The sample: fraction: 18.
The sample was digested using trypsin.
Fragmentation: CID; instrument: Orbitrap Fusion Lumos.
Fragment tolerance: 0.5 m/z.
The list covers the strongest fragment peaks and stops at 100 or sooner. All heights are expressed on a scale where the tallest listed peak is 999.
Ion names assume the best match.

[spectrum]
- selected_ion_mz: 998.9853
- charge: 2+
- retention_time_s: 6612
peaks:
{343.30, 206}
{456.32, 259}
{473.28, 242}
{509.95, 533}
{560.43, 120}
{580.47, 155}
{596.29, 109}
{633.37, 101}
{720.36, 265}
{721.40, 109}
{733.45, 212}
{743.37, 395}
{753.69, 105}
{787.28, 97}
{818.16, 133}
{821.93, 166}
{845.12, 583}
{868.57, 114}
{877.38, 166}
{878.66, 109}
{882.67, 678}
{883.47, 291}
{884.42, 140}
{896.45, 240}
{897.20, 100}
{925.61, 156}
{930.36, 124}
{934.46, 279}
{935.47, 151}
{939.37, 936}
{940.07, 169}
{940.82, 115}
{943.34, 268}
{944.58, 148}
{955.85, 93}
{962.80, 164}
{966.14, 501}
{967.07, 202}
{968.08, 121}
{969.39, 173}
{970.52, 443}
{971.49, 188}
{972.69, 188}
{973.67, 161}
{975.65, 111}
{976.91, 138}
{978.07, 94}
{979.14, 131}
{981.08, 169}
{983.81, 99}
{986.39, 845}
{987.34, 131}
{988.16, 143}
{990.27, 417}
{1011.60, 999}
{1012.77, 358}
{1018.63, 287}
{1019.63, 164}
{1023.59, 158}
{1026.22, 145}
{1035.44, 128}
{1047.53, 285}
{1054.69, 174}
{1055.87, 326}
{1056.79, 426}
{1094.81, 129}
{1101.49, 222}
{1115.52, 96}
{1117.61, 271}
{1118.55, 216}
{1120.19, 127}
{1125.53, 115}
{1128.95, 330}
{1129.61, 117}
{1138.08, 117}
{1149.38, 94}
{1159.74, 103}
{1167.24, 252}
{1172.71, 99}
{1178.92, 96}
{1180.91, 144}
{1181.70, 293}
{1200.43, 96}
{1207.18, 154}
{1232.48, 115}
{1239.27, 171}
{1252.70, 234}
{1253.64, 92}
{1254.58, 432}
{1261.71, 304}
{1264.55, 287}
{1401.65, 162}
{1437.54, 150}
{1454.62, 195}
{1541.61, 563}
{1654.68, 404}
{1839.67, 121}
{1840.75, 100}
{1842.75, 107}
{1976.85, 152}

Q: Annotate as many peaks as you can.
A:
ion	m/z
y5	596.29
y6	743.37
y8	986.39
y9	1101.49
y10	1264.55
y11	1454.62
y12	1541.61
y13	1654.68
b1	343.30
b2	456.32
b4	733.45
b5	896.45
b6	1011.60
b7	1125.53
b8	1254.58
b9	1401.65
y8-17	969.39
y11-17	1437.54
a5	868.57
precursor-18(2+)	990.27
y8 13C	987.34
b6 13C	1012.77

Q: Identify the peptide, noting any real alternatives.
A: {"(+229.16)-LISW(+3.99)YDNEFGYSNR": "90%"}